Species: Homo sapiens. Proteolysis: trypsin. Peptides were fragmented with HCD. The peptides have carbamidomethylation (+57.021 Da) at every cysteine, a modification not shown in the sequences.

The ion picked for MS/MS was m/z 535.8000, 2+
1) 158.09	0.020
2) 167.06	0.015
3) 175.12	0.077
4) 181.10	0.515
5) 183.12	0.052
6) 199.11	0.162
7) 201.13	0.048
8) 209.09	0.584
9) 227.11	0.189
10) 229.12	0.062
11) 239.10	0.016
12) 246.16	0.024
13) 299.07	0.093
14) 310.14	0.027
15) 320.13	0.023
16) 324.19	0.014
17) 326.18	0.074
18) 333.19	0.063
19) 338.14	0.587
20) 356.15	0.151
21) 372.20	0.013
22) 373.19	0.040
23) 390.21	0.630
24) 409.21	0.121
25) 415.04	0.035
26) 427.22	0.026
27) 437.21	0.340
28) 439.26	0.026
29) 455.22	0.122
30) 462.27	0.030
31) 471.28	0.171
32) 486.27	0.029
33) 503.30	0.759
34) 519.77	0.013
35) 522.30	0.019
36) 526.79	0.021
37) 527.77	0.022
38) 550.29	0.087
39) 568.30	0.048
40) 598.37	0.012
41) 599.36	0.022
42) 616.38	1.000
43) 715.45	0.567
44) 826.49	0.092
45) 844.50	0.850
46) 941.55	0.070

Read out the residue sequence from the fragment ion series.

With m/z 535.8000 and charge 2+, the precursor has a neutral mass of 1069.585 Da.

y series from the C-terminal end, starting value H2O + H+ (19.018):
y1 175.12: +156.10 = R
y2 246.16: +71.04 = A
y3 333.19: +87.03 = S
y4 390.21: +57.02 = G
y5 503.30: +113.09 = L/I
y6 616.38: +113.08 = L/I
y7 715.45: +99.07 = V
y8 844.50: +129.05 = E
y9 941.55: +97.05 = P
Last y ion to MH+: 129.04 = a mass that would fit E

b fragments, read from the N-terminus, starting with one proton (1.007):
b2 227.11: +226.10 = a gap, perhaps E + P
b3 356.15: +129.04 = E
b4 455.22: +99.07 = V
b5 568.30: +113.08 = L/I

Together the steps give {129.04}PEVLLGSAR, with each open stretch written as its mass. I and L are not distinguished.

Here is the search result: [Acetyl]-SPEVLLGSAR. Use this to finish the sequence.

129.04 Da is [Acetyl]-S, whose residues add up to 129.043.
The peptide's calculated mass is 1069.577 Da.

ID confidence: confident, 99%
Annotated peaks:
ion	m/z
y1-NH3	158.09
y1	175.12
a2	199.11
int. EV-CO	201.13
b2-H2O	209.09
b2	227.11
int. EV	229.12
y2	246.16
int. PEV	326.18
y3	333.19
b3-H2O	338.14
b3	356.15
y4-H2O	372.20
y4-NH3	373.19
y4	390.21
a4	427.22
b4-H2O	437.21
int. PEVL	439.26
b4	455.22
y9-H2O^2+	462.27
y9^2+	471.28
y5-NH3	486.27
y5	503.30
prec-H2O^2+	526.79
b5-H2O	550.29
b5	568.30
y6-NH3	599.36
y6	616.38
y7	715.45
y8-H2O	826.49
y8	844.50
y9	941.55